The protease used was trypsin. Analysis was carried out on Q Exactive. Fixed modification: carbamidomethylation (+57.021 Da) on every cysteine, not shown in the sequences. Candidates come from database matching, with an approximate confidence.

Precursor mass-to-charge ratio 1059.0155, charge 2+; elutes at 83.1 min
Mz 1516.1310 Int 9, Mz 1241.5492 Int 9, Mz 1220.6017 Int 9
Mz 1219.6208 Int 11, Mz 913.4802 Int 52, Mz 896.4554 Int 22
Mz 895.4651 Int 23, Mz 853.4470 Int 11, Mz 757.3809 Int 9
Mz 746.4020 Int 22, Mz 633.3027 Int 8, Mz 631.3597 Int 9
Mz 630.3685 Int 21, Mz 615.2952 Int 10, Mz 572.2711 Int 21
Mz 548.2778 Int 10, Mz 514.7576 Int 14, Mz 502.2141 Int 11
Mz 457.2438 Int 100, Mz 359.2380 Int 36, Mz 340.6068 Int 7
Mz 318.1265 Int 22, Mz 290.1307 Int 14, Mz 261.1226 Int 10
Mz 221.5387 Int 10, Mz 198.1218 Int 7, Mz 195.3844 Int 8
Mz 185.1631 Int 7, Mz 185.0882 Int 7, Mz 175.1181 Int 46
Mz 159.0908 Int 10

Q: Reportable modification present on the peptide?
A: The answer is no.

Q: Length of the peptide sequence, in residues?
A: A total of 18 residues.

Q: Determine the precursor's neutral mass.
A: Neutral mass: 2116.016 Da; formula: (m/z − 1.00728) × 2.

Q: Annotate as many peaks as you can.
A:
175.1181	y1 +R
359.2380	y3 +AI
630.3685	y5 +RD
913.4802	y8 +PAD
514.7576	y9++ +D
572.2711	y10++ +D
318.1265	b2 +MW
633.3027	b5 +TTL
457.2438	y4-NH3
895.4651	y8-H2O
896.4554	y8-NH3
1241.5492	y11-NH3
502.2141	b4-H2O
615.2952	b5-H2O
290.1307	a2
159.0908	imm. W

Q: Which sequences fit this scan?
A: {"MWTTLLLDDDPADRDAIR": "99%"}

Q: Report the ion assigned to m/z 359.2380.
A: The m/z 359.2380 peak is y3, meaning the last 3 residues (AIR), charge 1+.

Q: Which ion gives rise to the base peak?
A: m/z 457.2438 is assigned as y4-NH3, that is, the last 4 residues (DAIR), charge 1+ after loss of ammonia.

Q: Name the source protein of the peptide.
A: Response regulatory domain-containing protein (NITMOv2_1168, A0A0K2G9R1), residues 1 to 18.